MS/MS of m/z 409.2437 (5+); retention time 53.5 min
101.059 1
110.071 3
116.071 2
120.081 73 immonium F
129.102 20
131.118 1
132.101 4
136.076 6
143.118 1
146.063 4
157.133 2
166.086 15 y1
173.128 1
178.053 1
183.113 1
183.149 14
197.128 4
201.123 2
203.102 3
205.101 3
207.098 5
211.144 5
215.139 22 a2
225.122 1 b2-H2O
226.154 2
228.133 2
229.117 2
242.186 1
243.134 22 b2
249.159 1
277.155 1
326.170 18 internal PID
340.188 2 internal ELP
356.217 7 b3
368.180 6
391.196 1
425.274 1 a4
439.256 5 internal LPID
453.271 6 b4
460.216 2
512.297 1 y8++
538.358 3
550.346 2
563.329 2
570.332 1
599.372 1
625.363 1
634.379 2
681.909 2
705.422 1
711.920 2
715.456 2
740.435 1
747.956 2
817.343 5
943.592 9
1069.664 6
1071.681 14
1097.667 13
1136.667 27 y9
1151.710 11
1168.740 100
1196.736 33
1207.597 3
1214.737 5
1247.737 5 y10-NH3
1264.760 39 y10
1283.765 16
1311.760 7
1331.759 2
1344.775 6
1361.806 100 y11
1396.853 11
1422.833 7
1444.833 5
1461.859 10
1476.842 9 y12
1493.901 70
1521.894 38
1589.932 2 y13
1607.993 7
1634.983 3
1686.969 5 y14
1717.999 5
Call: IELPIDPKLNKRRGFVF (confidence 99%)
Mods: none; Elemental formula: C96H156N26O23; Calculated monoisotopic mass: 2041.1837 Da; Error: -0.8 ppm; From protein: Heterogeneous nuclear ribonucleoprotein A/B (Hnrnpab, Q99020); Protein positions: 188-204; Protein's organism: Mus musculus; Order not shown by the fragments: I1-E2, N10-V16

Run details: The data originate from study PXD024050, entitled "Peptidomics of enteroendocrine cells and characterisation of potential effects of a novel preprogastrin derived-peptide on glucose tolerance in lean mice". Sample origin: Mus musculus. Undigested sample; no protease applied. Instrument for these spectra: Q Exactive.